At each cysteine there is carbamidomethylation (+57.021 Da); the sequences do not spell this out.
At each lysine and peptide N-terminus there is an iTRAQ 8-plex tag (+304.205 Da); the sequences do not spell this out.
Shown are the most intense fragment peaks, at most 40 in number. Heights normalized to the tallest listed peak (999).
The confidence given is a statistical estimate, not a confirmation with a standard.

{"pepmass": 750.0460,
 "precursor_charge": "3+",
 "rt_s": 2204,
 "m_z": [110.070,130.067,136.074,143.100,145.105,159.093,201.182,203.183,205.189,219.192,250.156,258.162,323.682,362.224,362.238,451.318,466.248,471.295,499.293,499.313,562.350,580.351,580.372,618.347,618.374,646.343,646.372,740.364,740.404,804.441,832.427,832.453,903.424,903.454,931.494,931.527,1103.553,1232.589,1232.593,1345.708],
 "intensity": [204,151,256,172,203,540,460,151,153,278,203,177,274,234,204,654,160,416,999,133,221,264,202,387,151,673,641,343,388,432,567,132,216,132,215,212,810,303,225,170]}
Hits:
* GHFWVGDELYCEK (99%)
Theoretical neutral mass: 2247.1244 Da
Mass error: -3.7 ppm
Matched intensity: 58%
Order not fixed by the main ion series: G6-D7
Peak identities: imm(H) (110.07), imm(Y) (136.07), imm(W) (159.09), b3++ (323.68), b1+ (362.24), y1+ (451.32), a2+ (471.30), b2+ (499.29), y2-H2O+ (562.35), y2+ (580.35), a3+ (618.37), b3+ (646.37), y3+ (740.40), a4+ (804.44), b4+ (832.45), y4+ (903.45), b5+ (931.49), b7+ (1103.55), b8+ (1232.59), b9+ (1345.71)

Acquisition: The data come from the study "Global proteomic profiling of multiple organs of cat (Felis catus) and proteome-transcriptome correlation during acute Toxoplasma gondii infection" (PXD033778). Species: Felis catus. Recorded for this sample: time: 7 days post-infection. Cleaved with trypsin. Spectra from TripleTOF 5600.